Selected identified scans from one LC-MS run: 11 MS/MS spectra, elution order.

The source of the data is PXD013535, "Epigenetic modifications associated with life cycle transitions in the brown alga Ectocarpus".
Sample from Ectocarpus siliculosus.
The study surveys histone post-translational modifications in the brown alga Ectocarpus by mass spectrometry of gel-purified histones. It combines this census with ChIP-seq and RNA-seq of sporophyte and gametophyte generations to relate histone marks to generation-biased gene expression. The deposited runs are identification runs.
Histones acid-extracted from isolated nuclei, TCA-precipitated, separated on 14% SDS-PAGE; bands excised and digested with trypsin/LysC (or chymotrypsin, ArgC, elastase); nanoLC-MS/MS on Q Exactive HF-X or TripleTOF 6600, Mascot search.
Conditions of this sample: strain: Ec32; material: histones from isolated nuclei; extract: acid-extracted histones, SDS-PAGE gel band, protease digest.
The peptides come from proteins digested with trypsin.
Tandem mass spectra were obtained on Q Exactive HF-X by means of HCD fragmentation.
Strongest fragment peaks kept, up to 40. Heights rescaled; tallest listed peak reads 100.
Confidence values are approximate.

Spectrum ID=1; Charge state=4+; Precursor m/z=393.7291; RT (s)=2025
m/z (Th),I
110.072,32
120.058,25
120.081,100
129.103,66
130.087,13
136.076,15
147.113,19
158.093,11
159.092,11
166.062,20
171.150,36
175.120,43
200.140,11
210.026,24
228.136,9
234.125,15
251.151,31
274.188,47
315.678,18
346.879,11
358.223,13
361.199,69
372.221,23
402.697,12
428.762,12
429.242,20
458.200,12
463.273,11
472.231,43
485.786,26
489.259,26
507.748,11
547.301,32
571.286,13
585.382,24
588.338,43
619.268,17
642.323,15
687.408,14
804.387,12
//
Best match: IHKVQHLNLQWR
Certainty: confident, 99%
Fragment matches: 110.072 imm H, 158.093 y1-NH3, 159.092 imm W, 175.120 y1, 251.151 b2, 361.199 y2, 372.221 b6²⁺, 428.762 b7²⁺, 472.231 y3-NH3, 485.786 b8²⁺, 489.259 y3

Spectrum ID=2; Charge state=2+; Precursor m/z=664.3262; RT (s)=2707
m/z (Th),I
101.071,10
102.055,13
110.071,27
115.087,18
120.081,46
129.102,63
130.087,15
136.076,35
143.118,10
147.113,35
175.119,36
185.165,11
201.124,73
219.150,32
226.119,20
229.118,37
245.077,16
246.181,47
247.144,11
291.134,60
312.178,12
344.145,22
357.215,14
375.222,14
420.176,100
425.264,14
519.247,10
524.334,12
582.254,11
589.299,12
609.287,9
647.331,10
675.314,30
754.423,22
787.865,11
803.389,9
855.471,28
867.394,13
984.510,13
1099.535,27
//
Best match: DLDETTEVLHR
Certainty: confident, 99%
Fragment matches: 102.055 imm E, 110.071 imm H, 175.119 y1, 201.124 a2, 229.118 b2, 312.178 y2, 344.145 b3, 425.264 y3, 524.334 y4, 754.423 y6, 855.471 y7, 984.510 y8, 1099.535 y9

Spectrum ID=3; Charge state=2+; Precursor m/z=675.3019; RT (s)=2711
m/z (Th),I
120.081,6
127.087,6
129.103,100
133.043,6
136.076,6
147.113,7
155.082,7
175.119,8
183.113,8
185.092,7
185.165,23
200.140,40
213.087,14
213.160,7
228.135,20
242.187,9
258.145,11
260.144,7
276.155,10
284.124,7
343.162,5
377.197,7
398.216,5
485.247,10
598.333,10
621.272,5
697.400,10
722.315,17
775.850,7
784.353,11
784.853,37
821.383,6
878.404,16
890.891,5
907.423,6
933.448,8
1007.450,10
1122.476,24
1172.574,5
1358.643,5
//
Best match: NLDEGVTEDAMR
Certainty: confident, 99%
Fragment matches: 175.119 y1, 200.140 a2, 228.135 b2, 258.145 int. GVT, 343.162 b3, 377.197 y3, 621.272 y5, 722.315 y6, 821.383 y7, 878.404 y8, 1007.450 y9, 1122.476 y10
Probably co-isolated: IVGPEATGETC(cam)DVVISHGGK, charge 3, m/z 676.00; its peaks: 147.113 y1, 213.160 b2, 398.216 y4, 485.247 y5, 598.333 y6, 697.400 y7, 1172.574 y11, 1358.643 y13

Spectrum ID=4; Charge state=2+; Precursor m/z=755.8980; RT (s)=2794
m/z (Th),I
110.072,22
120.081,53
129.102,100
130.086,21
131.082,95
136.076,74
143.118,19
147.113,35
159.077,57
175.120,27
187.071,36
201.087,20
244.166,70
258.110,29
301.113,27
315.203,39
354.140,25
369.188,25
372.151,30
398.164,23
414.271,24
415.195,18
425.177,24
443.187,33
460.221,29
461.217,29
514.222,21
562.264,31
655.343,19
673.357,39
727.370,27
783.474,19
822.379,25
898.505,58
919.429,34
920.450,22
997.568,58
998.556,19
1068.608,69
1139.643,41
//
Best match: GGGEAAAVDAQAVVAPK
Certainty: confident, 99%
Fragment matches: 129.102 y1-H2O, 130.086 y1-NH3, 147.113 y1, 159.077 int. GE-CO, 187.071 int. GE, 201.087 int. EA, 244.166 y2, 258.110 int. GEA, 301.113 b4, 315.203 y3, 354.140 b5-H2O, 372.151 b5, 414.271 y4, 415.195 a6, 425.177 b6-H2O, 443.187 b6, 514.222 b7, 783.474 y8, 898.505 y9, 997.568 y10, 1068.608 y11, 1139.643 y12

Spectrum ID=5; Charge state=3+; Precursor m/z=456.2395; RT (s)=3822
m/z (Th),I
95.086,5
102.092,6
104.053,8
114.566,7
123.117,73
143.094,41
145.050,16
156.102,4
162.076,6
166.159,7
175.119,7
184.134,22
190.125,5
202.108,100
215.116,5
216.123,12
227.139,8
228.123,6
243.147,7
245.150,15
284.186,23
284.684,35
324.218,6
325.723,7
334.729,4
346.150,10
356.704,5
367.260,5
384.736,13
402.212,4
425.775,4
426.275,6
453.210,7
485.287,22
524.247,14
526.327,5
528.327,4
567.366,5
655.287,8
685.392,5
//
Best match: EIKDLLMAYDR
Certainty: fairly confident, 90%
Fragment matches: 104.053 imm M, 175.119 y1, 453.210 y3, 524.247 y4, 655.287 y5

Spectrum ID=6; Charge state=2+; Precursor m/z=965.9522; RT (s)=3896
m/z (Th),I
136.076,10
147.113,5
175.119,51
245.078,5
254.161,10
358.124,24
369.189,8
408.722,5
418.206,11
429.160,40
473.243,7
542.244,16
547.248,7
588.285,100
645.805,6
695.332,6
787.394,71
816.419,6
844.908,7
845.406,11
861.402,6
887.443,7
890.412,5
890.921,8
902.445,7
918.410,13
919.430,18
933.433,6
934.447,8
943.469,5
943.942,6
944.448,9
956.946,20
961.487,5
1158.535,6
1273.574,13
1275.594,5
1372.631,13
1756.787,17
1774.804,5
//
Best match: (ac)-AEDAIVDTEELREQDR
Certainty: confident, 99%
Fragment matches: 175.119 y1, 245.078 int. ED, 358.124 b3, 418.206 y3, 429.160 b4, 542.244 b5, 547.248 y4, 588.285 y9²⁺, 645.805 y10²⁺, 695.332 y11²⁺, 787.394 y13²⁺, 844.908 y14²⁺, 845.406 y14²⁺ M+1, 956.946 parent-H2O²⁺, 1158.535 y9-NH3, 1273.574 y10-NH3, 1372.631 y11-NH3, 1756.787 b15

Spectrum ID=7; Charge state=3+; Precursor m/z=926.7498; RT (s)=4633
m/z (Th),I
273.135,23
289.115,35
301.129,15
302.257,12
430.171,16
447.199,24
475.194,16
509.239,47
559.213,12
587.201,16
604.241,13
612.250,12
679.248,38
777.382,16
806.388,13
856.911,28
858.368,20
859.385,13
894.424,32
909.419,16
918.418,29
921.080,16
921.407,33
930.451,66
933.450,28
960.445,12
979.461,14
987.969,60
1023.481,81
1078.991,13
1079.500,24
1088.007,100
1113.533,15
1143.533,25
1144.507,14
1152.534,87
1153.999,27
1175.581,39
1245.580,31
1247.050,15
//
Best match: SSNWEEADFTNAVVDRVSFDGSSMK
Certainty: fairly confident, 90%
Fragment matches: 273.135 int. NW-CO, 289.115 b3, 301.129 int. NW, 430.171 int. NWE, 447.199 a4, 475.194 b4, 509.239 y5, 559.213 int. NWEE, 587.201 b5-NH3, 604.241 b5, 806.388 y15²⁺, 856.911 y16²⁺, 858.368 y8, 921.080 parent-NH3³⁺, 921.407 parent-NH3³⁺ M+1, 930.451 y17²⁺, 979.461 y18-NH3²⁺, 987.969 y18²⁺, 1023.481 y19²⁺, 1078.991 y20-H2O²⁺, 1079.500 y20-NH3²⁺, 1088.007 y20²⁺, 1113.533 y10, 1143.533 y21-H2O²⁺, 1152.534 y21²⁺, 1245.580 y22²⁺

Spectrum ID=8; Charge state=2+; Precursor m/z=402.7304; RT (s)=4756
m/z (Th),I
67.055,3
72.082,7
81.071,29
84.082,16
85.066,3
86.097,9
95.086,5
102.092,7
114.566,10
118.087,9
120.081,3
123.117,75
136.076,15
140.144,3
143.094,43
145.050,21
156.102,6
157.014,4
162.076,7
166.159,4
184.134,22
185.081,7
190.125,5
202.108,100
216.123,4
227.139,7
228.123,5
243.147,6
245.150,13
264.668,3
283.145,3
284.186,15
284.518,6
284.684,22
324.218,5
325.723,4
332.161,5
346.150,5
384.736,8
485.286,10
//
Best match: M(ox)AIIELV
Certainty: fairly confident, 90%
Fragment matches: 72.082 imm V, 86.097 imm L/I, 118.087 y1, 332.161 b3

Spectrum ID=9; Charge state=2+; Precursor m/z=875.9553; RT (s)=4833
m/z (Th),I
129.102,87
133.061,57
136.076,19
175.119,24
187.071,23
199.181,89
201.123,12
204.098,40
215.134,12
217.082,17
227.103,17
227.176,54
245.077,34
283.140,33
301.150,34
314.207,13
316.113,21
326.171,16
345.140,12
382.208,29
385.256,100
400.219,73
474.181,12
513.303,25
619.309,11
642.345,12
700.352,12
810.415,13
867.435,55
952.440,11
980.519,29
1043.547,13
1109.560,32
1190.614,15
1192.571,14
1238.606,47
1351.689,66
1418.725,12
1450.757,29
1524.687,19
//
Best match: DGKVLEELGFYDPIR
Certainty: confident, 99%
Fragment matches: 136.076 imm Y, 175.119 y1, 283.140 b3-H2O, 301.150 b3, 326.171 int. DPI, 382.208 b4-H2O, 385.256 y3, 400.219 b4, 513.303 b5, 642.345 b6, 810.415 y6, 867.435 y7, 980.519 y8, 1109.560 y9, 1238.606 y10, 1351.689 y11, 1450.757 y12

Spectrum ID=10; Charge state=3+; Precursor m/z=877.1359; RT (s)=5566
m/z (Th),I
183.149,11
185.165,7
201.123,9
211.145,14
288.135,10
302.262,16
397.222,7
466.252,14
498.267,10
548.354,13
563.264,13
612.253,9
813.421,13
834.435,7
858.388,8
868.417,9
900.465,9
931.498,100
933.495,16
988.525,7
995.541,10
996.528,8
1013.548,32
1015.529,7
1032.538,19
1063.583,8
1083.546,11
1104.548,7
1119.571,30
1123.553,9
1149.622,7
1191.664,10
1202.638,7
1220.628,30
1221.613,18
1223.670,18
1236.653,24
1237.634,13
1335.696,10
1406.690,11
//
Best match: ELEKELASLPLWTSTPNGDFIIR
Certainty: fairly confident, 90%
Fragment matches: 183.149 int. LP-CO, 201.123 int. SL, 211.145 int. LP, 288.135 int. WT, 397.222 int. PLW, 466.252 y8²⁺, 498.267 b9-H2O²⁺, 548.354 y4, 813.421 b7, 834.435 y7, 900.465 b8, 931.498 y8, 995.541 b9-H2O, 996.528 b9-NH3, 1013.548 b9, 1015.529 y9-NH3, 1032.538 y9, 1119.571 y10, 1202.638 y11-H2O, 1220.628 y11, 1223.670 b11, 1406.690 y12

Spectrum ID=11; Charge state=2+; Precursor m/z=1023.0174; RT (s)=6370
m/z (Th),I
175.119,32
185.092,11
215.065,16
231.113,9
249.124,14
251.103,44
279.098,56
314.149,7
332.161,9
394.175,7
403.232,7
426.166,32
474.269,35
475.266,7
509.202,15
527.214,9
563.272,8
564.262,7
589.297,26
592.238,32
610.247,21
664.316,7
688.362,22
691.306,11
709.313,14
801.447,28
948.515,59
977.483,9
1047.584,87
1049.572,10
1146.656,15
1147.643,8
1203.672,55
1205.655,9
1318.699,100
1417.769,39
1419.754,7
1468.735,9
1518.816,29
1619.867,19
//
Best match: DYFTTVDGVVFLVDALDR
Certainty: confident, 99%
Fragment matches: 175.119 y1, 231.113 int. FT-H2O, 249.124 int. FT, 251.103 a2, 279.098 b2, 403.232 y3, 426.166 b3, 474.269 y4, 509.202 b4-H2O, 527.214 b4, 589.297 y5, 610.247 b5-H2O, 688.362 y6, 709.313 b6-H2O, 801.447 y7, 948.515 y8, 1047.584 y9, 1146.656 y10, 1203.672 y11, 1318.699 y12, 1417.769 y13, 1518.816 y14, 1619.867 y15